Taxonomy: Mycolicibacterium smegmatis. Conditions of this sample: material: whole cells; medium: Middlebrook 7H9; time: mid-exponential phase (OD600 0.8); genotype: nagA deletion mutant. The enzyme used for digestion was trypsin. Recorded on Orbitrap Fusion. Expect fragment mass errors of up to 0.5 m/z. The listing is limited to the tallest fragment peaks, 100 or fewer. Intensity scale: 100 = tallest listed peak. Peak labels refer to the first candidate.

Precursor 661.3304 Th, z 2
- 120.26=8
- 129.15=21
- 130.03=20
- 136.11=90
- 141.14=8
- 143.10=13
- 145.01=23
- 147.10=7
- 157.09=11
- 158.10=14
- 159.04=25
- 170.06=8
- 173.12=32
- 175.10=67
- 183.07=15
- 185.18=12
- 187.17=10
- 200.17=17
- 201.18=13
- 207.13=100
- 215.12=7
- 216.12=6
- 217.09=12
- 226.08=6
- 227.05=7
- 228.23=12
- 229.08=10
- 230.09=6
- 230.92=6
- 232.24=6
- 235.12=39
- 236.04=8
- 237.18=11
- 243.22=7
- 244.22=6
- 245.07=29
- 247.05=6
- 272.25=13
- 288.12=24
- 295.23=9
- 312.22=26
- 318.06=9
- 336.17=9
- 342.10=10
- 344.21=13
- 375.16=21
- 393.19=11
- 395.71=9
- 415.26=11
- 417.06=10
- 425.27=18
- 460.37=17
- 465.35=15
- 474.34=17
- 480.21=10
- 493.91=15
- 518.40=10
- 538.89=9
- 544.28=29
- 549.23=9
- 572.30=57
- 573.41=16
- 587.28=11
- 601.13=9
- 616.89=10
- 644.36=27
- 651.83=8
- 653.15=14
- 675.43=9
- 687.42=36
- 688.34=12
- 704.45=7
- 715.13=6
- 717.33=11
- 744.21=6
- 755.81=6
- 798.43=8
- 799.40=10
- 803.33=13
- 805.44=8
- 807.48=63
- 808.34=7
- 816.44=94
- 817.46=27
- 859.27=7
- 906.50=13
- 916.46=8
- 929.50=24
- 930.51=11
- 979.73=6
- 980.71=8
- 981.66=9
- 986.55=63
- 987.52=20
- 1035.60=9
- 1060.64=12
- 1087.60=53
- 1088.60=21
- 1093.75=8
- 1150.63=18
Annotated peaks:
175.10: y1
312.22: y2
425.27: y3
572.30: y4
687.42: y5
344.21: y5²⁺
816.44: y6
929.50: y7
465.35: y7²⁺
986.55: y8
493.91: y8²⁺
1087.60: y9
544.28: y9²⁺
235.12: b2
336.17: b3
393.19: b4
158.10: y1-NH3
295.23: y2-NH3
798.43: y6-H2O
799.40: y6-NH3
217.09: b2-H2O
375.16: b4-H2O
207.13: a2
120.26: imm(F)
136.11: imm(Y)
573.41: y4 iso1
688.34: y5 iso1
817.46: y6 iso1
930.51: y7 iso1
987.52: y8 iso1
1088.60: y9 iso1
Call: AYTGIEDFLHR (confidence 99%)
Mods: none
Formula: C60H88N16O18
Calculated monoisotopic mass: 1320.6463 Da
Intensity explained: 53%
Protein: Cysteine--tRNA ligase (cysS, A0R558)
Species: Mycolicibacterium smegmatis